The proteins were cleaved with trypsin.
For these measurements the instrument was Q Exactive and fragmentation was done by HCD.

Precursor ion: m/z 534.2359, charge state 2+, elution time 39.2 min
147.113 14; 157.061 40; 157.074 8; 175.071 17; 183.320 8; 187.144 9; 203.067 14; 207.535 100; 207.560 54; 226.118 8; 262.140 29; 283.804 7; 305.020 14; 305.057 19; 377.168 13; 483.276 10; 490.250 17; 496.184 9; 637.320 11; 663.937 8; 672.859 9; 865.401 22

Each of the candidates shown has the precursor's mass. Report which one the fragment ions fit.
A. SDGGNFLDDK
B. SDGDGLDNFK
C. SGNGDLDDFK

The answer is A.

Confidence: 99%
Fragment annotation:
- y1, 147.11
- a2, 175.07
- b2, 203.07
- y2, 262.14
- y3, 377.17
- y4, 490.25
- y5, 637.32
- y8, 865.40